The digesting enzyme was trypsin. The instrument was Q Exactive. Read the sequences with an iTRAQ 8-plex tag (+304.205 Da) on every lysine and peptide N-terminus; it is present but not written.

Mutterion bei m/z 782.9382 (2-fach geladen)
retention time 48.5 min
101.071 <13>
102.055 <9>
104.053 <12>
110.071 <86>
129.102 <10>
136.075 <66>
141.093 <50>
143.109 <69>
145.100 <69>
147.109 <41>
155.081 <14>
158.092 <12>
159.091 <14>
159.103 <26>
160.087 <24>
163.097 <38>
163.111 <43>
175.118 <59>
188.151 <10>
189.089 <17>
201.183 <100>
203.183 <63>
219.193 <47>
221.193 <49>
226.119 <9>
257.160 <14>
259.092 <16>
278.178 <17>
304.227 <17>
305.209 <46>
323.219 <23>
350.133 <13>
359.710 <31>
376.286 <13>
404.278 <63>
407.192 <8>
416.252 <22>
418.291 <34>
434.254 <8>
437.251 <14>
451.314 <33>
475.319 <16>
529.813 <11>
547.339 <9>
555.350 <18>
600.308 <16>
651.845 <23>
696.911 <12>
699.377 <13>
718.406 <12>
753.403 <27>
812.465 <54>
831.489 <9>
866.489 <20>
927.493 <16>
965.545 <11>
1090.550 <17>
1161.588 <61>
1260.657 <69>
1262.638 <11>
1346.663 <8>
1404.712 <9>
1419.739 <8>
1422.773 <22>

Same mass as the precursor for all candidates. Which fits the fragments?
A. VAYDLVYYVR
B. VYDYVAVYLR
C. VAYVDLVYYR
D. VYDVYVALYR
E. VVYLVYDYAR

Answer: A (VAYDLVYYVR).

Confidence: confident, 99%
Peak annotations:
y1	175.118
y3	437.251
y4	600.308
y5	699.377
y6	812.465
y7	927.493
y8	1090.550
y9	1161.588
b1	404.278
b2	475.319
b4	753.403
b5	866.489
b6	965.545
y1-17	158.092
y2-17	257.160
a1	376.286
internal AYD	350.133
imm(Y)	136.075
cleaved tag	305.209